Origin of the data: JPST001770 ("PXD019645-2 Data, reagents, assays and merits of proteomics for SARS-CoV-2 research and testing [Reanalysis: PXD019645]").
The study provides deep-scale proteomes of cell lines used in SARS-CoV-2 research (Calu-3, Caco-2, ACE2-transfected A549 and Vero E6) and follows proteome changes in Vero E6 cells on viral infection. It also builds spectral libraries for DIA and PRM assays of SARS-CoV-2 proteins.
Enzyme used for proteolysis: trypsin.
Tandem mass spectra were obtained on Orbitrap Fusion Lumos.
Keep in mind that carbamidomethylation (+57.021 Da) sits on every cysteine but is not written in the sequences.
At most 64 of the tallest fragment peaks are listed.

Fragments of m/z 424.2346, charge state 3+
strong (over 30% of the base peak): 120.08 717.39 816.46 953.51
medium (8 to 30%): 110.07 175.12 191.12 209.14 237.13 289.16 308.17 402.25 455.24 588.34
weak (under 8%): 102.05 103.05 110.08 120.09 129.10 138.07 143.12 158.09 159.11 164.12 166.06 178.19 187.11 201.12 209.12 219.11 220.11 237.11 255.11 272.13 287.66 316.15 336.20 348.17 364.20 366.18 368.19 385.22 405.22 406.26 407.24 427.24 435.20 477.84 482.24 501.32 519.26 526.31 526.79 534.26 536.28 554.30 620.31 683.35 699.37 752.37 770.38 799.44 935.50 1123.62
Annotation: y(1) +R 175.12, y(2) +N 289.16, y(3) +L 402.25, y(4) +V 501.32, y(5) +S 588.34, y(6) +E 717.39, y(7) +V 816.46, y(8) +H 953.51, y(9)²⁺ +V 526.79, y(10) +A 1123.62, b(2) +FA 219.11, b(4) +VH 455.24, b(5) +V 554.30, b(6) +E 683.35, b(7) +S 770.38, y(1)-NH3 158.09, y(2)-NH3 272.13, y(3)-NH3 385.22, y(6)-H2O 699.37, y(8)-H2O 935.50, b(7)-H2O 752.37, a(2) 191.12, a(4) 427.24, a(5) 526.31, internal-SV-CO 159.11, internal-SV 187.11, internal-VH-CO 209.14, internal-VH 237.13, internal-AVH 308.17, internal-VES 316.15, internal-VHV 336.20, internal-HVE-H2O 348.17, internal-HVE 366.18, internal-AVHV 407.24, immonium E 102.05, immonium H 110.07, immonium F 120.08
Proposed peptides: {"FAVHVESVLNR": "secure"}
Modifications: none
Formula: C57H91N17O16
Precursor mass error: -0.8 ppm
Share of listed intensity explained: 90%
Cleavages seen: 10 of 10
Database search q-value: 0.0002
Measured neutral mass: 1269.682 Da